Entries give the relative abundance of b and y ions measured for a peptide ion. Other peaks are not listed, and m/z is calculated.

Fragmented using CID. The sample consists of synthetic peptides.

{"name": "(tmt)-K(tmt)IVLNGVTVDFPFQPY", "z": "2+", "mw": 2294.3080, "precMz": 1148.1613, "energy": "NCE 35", "peak_mz": [554.261, 587.428, 642.426, 651.314, 700.512, 749.474, 798.382, 799.581, 823.008, 871.534, 912.665, 913.409, 945.069, 1009.098, 1012.477, 1026.708, 1057.624, 1083.729, 1113.525, 1182.797, 1212.594, 1269.615, 1283.845, 1382.914, 1383.658, 1496.742, 1497.940, 1595.810, 1645.009, 1889.130], "i": [2, 4, 6, 9, 4, 22, 10, 7, 35, 14, 6, 5, 22, 100, 14, 6, 25, 9, 8, 9, 3, 4, 10, 16, 5, 3, 17, 1, 28, 3], "ion": ["y4", "b1", "b8²⁺", "y5", "b2", "b10²⁺", "y6", "b3", "b11²⁺", "b12²⁺", "b4", "y7", "b13²⁺", "b14²⁺", "y8", "b5", "b15²⁺", "b6", "y9", "b7", "y10", "y11", "b8", "b9", "y12", "y13", "b10", "y14", "b11", "b13"]}

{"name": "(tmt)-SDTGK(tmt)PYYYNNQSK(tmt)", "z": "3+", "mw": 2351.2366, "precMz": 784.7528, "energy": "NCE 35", "peak_mz": [317.202, 376.276, 410.230, 432.229, 463.308, 474.282, 522.808, 533.277, 573.293, 590.298, 591.366, 604.340, 654.825, 685.871, 703.351, 705.409, 767.403, 819.452, 824.425, 881.446, 910.491, 945.475, 947.556, 961.015, 982.516, 988.991, 1018.528, 1145.579, 1207.672, 1308.642, 1370.736, 1405.695, 1533.799], "i": [6, 15, 2, 51, 29, 55, 1, 7, 4, 24, 18, 44, 2, 39, 7, 24, 61, 28, 41, 32, 14, 32, 22, 100, 36, 14, 17, 12, 4, 2, 3, 26, 2], "ion": ["b1", "y1", "y5²⁺", "b2", "y2", "b5²⁺", "b6²⁺", "b3", "y7²⁺", "b4", "y3", "b7²⁺", "y8²⁺", "b8²⁺", "y9²⁺", "y4", "b9²⁺", "y5", "b10²⁺", "b11²⁺", "y11²⁺", "b12²⁺", "b5", "y12²⁺", "y6", "b13²⁺", "y13²⁺", "y7", "b7", "y8", "b8", "y9", "b9"]}

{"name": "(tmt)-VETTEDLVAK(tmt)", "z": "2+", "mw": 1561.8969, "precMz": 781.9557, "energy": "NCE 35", "peak_mz": [329.239, 376.276, 447.313, 458.281, 546.381, 559.329, 659.465, 660.377, 774.492, 789.419, 903.535, 904.446, 1004.583, 1017.530, 1105.630, 1116.599, 1187.636, 1234.673], "i": [14, 26, 38, 24, 20, 11, 81, 15, 18, 9, 18, 100, 14, 31, 30, 40, 25, 30], "ion": ["b1", "y1", "y2", "b2", "y3", "b3", "y4", "b4", "y5", "b5", "y6", "b6", "y7", "b7", "y8", "b8", "b9", "y9"]}

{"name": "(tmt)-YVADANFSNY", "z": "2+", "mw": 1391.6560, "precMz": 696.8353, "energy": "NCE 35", "peak_mz": [296.124, 383.156, 393.234, 492.302, 530.225, 563.339, 644.267, 678.366, 715.305, 749.403, 830.332, 863.446, 901.369, 1000.437, 1010.514, 1097.547, 1211.589], "i": [18, 32, 11, 32, 25, 30, 14, 45, 5, 32, 7, 86, 11, 7, 100, 61, 7], "ion": ["y2", "y3", "b1", "b2", "y4", "b3", "y5", "b4", "y6", "b5", "y7", "b6", "y8", "y9", "b7", "b8", "b9"]}

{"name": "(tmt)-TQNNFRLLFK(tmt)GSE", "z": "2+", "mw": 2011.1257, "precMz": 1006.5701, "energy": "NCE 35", "peak_mz": [331.218, 459.276, 495.770, 511.808, 552.312, 573.319, 589.858, 608.854, 649.372, 663.393, 682.388, 687.362, 720.414, 777.435, 796.440, 834.431, 841.465, 861.017, 889.528, 909.524, 933.044, 990.532, 1022.608, 1103.616, 1178.709, 1216.700, 1325.778, 1363.768, 1439.821, 1553.864, 1681.922, 1778.048], "i": [6, 10, 1, 1, 2, 17, 4, 2, 32, 2, 5, 10, 7, 7, 33, 16, 17, 87, 35, 28, 100, 38, 16, 9, 8, 17, 6, 20, 6, 6, 2, 2], "ion": ["b1", "b2", "b6²⁺", "y7²⁺", "b7²⁺", "b3", "y8²⁺", "b8²⁺", "y4", "y9²⁺", "b9²⁺", "b4", "y10²⁺", "y11²⁺", "y5", "b5", "y12²⁺", "b10²⁺", "b11²⁺", "y6", "b12²⁺", "b6", "y7", "b7", "y8", "b8", "y9", "b9", "y10", "y11", "y12", "b11"]}

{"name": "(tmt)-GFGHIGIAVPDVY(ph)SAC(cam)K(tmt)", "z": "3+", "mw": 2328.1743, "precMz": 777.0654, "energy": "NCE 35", "peak_mz": [314.674, 371.216, 376.276, 399.727, 434.260, 456.269, 491.282, 491.787, 518.740, 536.306, 541.321, 576.254, 589.848, 607.344, 624.780, 628.340, 647.361, 674.315, 694.376, 696.896, 709.833, 741.424, 766.375, 798.446, 818.410, 851.428, 861.926, 897.445, 911.530, 937.405, 977.460, 982.567, 1036.474, 1081.636, 1151.500, 1248.553, 1347.622, 1418.659], "i": [8, 6, 7, 24, 1, 31, 7, 100, 3, 9, 43, 1, 1, 5, 76, 13, 10, 12, 10, 10, 3, 8, 1, 3, 6, 2, 1, 4, 6, 13, 3, 9, 7, 52, 4, 63, 4, 2], "ion": ["b4²⁺", "b5²⁺", "y1", "b6²⁺", "b2", "b7²⁺", "b3", "b8²⁺", "y6²⁺", "y2", "b9²⁺", "y7²⁺", "b10²⁺", "y3", "y8²⁺", "b4", "b11²⁺", "y9²⁺", "y4", "b12²⁺", "y10²⁺", "b5", "y11²⁺", "b6", "b13²⁺", "y13²⁺", "b14²⁺", "b15²⁺", "b7", "y5", "b16²⁺", "b8", "y6", "b9", "y7", "y8", "y9", "y10"]}

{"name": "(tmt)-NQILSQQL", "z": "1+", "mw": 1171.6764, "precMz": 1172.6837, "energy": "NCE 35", "peak_mz": [344.213, 472.272, 585.356, 698.440, 785.472, 829.478, 913.530, 1041.589], "i": [5, 34, 56, 72, 42, 1, 65, 100], "ion": ["b1", "b2", "b3", "b4", "b5", "y7", "b6", "b7"]}

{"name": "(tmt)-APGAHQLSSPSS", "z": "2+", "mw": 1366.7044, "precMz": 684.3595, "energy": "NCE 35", "peak_mz": [290.135, 301.207, 377.167, 396.222, 398.260, 452.764, 455.282, 457.222, 464.199, 485.733, 496.280, 526.319, 534.259, 539.796, 577.283, 588.322, 631.838, 663.378, 705.341, 791.436, 842.400, 904.520, 913.437, 991.552, 1067.512, 1078.584], "i": [29, 11, 10, 72, 9, 84, 6, 1, 6, 7, 43, 28, 4, 32, 18, 17, 34, 100, 10, 26, 15, 31, 4, 23, 15, 44], "ion": ["y3", "b1", "y4", "b6²⁺", "b2", "b7²⁺", "b3", "y9²⁺", "y5", "y10²⁺", "b8²⁺", "b4", "y11²⁺", "b9²⁺", "y6", "b10²⁺", "b11²⁺", "b5", "y7", "b6", "y8", "b7", "y9", "b8", "y11", "b9"]}

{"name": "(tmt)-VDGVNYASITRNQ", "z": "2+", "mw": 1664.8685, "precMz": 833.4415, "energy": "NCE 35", "peak_mz": [261.119, 329.239, 417.220, 444.266, 501.287, 518.268, 600.355, 631.352, 703.385, 714.398, 718.384, 760.407, 789.421, 877.462, 948.499, 952.485, 1035.531, 1066.528, 1148.615, 1165.596, 1222.617, 1249.663, 1337.644], "i": [2, 17, 3, 99, 19, 8, 20, 6, 45, 33, 16, 74, 19, 21, 27, 15, 19, 28, 10, 6, 100, 6, 29], "ion": ["y2", "b1", "y3", "b2", "b3", "y4", "b4", "y5", "b11²⁺", "b5", "y6", "b12²⁺", "y7", "b6", "b7", "y8", "b8", "y9", "b9", "y10", "y11", "b10", "y12"]}

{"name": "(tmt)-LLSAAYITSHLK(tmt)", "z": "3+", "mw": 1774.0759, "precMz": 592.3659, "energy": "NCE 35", "peak_mz": [188.642, 313.713, 343.254, 357.229, 376.276, 407.753, 456.338, 464.295, 489.360, 543.370, 545.827, 581.345, 614.407, 616.864, 626.419, 643.869, 660.380, 685.445, 700.411, 713.451, 716.922, 814.498, 848.508, 927.582, 961.592, 1062.640, 1090.646, 1149.672], "i": [1, 32, 10, 14, 98, 21, 6, 9, 100, 3, 7, 8, 12, 2, 47, 24, 4, 52, 45, 33, 9, 37, 58, 4, 20, 11, 1, 7], "ion": ["y1²⁺", "y3²⁺", "b1", "y4²⁺", "y1", "y5²⁺", "b2", "y6²⁺", "y2", "b3", "y7²⁺", "y8²⁺", "b4", "y9²⁺", "y3", "b10²⁺", "y10²⁺", "b5", "b11²⁺", "y4", "y11²⁺", "y5", "b6", "y6", "b7", "b8", "y7", "b9"]}

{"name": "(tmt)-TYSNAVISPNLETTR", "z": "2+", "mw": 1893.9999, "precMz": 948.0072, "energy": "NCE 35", "peak_mz": [331.218, 377.214, 494.281, 506.257, 581.313, 619.341, 695.356, 701.370, 733.384, 766.393, 782.902, 830.437, 865.462, 917.469, 978.546, 1030.553, 1065.578, 1129.621, 1200.658, 1276.673, 1314.701, 1389.758, 1401.733, 1518.800, 1564.797, 1619.848, 1720.896], "i": [11, 10, 16, 5, 14, 7, 36, 2, 4, 71, 1, 60, 99, 100, 73, 83, 46, 45, 26, 5, 19, 6, 29, 8, 22, 2, 6], "ion": ["b1", "y3", "b2", "y4", "b3", "y5", "b4", "y13²⁺", "y6", "b5", "y14²⁺", "y7", "b6", "y8", "b7", "y9", "b8", "y10", "y11", "b10", "y12", "b11", "y13", "b12", "y14", "b13", "b14"]}

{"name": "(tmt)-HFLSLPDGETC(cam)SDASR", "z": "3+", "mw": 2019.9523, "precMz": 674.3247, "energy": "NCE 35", "peak_mz": [257.652, 262.151, 314.194, 333.188, 357.710, 367.229, 414.252, 448.215, 463.188, 491.698, 514.298, 520.292, 535.247, 549.212, 597.738, 627.382, 654.280, 663.848, 695.278, 697.796, 714.414, 743.864, 754.338, 787.380, 796.325, 827.498, 844.893, 880.412, 923.928, 924.550, 925.368, 982.389, 1039.577, 1096.599, 1097.416, 1194.469, 1225.641], "i": [2, 3, 9, 4, 20, 9, 19, 6, 4, 2, 10, 20, 17, 9, 6, 13, 21, 15, 22, 9, 21, 8, 3, 9, 26, 100, 13, 10, 8, 7, 7, 11, 3, 1, 8, 44, 4], "ion": ["b2²⁺", "y2", "b3²⁺", "y3", "b4²⁺", "b1", "b5²⁺", "y4", "y8²⁺", "y9²⁺", "b2", "b7²⁺", "y5", "y10²⁺", "y11²⁺", "b3", "y12²⁺", "b10²⁺", "y6", "y13²⁺", "b4", "b11²⁺", "y14²⁺", "b12²⁺", "y7", "b5", "b13²⁺", "b14²⁺", "b15²⁺", "b6", "y8", "y9", "b7", "b8", "y10", "y11", "b9"]}

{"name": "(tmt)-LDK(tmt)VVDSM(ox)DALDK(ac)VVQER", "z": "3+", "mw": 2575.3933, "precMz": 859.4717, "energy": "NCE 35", "peak_mz": [343.254, 408.273, 432.220, 457.807, 458.281, 507.342, 531.289, 564.855, 607.822, 630.357, 681.340, 739.402, 774.921, 800.462, 815.539, 831.463, 881.438, 888.976, 914.608, 915.489, 974.029, 1013.676, 1023.563, 1028.573, 1060.067, 1073.098, 1099.611, 1117.580, 1128.703, 1137.127, 1201.648, 1214.638, 1215.735, 1361.673, 1448.705, 1563.732], "i": [2, 4, 6, 5, 17, 14, 7, 100, 5, 5, 4, 33, 7, 30, 3, 8, 1, 22, 1, 13, 6, 2, 13, 12, 12, 4, 24, 3, 3, 3, 4, 5, 5, 1, 12, 2], "ion": ["b1", "b3²⁺", "y3", "b4²⁺", "b2", "b5²⁺", "y4", "b6²⁺", "y10²⁺", "y5", "y11²⁺", "b9²⁺", "b10²⁺", "y6", "b3", "b11²⁺", "y15²⁺", "b12²⁺", "b4", "y7", "b13²⁺", "b5", "b14²⁺", "y8", "y16²⁺", "b15²⁺", "y9", "y17²⁺", "b6", "b16²⁺", "b17²⁺", "y10", "b7", "y11", "y12", "y13"]}